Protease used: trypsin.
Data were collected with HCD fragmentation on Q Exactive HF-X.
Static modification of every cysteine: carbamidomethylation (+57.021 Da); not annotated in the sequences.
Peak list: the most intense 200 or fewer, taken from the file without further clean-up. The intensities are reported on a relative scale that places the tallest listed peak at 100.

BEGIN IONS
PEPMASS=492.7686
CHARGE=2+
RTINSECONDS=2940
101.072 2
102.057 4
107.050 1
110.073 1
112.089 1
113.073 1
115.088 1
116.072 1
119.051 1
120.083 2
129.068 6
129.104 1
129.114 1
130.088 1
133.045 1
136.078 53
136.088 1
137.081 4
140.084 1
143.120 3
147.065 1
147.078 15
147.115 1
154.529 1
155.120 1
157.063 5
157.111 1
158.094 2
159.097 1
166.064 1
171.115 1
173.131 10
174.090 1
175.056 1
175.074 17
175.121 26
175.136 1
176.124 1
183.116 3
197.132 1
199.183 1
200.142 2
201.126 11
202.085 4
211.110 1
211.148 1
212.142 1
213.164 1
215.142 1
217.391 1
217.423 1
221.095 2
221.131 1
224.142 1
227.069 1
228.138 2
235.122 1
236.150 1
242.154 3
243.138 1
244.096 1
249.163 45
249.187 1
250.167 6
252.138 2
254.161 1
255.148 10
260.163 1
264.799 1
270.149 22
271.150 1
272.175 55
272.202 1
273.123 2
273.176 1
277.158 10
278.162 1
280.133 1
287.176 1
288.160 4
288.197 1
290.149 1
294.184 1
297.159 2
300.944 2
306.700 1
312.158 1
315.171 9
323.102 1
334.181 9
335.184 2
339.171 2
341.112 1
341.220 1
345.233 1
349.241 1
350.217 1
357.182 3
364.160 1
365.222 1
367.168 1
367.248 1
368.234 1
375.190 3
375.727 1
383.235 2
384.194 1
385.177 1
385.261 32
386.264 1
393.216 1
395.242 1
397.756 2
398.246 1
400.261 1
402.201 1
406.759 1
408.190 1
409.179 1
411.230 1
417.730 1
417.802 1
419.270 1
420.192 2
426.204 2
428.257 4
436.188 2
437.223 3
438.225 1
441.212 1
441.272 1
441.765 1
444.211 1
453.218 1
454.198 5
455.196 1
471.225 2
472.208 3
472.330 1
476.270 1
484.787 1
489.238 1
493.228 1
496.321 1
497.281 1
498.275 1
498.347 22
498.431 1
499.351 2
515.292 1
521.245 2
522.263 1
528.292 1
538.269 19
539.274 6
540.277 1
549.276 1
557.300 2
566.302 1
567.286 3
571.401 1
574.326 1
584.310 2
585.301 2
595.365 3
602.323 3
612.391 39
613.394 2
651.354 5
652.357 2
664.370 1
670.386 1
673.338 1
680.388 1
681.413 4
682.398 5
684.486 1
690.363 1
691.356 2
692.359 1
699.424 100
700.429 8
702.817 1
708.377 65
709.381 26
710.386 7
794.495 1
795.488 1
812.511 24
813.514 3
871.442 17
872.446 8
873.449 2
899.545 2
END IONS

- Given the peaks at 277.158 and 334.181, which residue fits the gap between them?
  Observed 57.023, residue mass 57.021, matched to glycine (G).

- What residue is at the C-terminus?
  R = arginine.

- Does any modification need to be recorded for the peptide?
  No, nothing to report.

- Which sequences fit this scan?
  LYGITFDR
Probability: 99%
Alternatives: nothing close

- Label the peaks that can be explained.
  175.121 is y(1), 290.149 is y(2), 437.223 is y(3), 538.269 is y(4), 651.354 is y(5), 708.377 is y(6), 871.442 is y(7), 277.158 is b(2), 334.181 is b(3), 157.111 is y(1)-H2O, 158.094 is y(1)-NH3, 273.123 is y(2)-NH3, 420.192 is y(3)-NH3, 521.245 is y(4)-NH3, 690.363 is y(6)-H2O, 691.356 is y(6)-NH3, 249.163 is a(2), 112.089 is Imm-R-NH3, 120.083 is Imm-F, 129.114 is Imm-R, 136.078 is Imm-Y, 137.081 is Imm-Y 13C, 159.097 is y(1)-NH3 13C, 176.124 is y(1) 13C, 250.167 is a(2) 13C, 278.162 is b(2) 13C, 335.184 is b(3) 13C, 438.225 is y(3) 13C, 539.274 is y(4) 13C, 540.277 is y(4) 13C2, 652.357 is y(5) 13C, 692.359 is y(6)-NH3 13C, 709.381 is y(6) 13C, 710.386 is y(6) 13C2, 872.446 is y(7) 13C, 873.449 is y(7) 13C2

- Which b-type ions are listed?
  b2 and b3.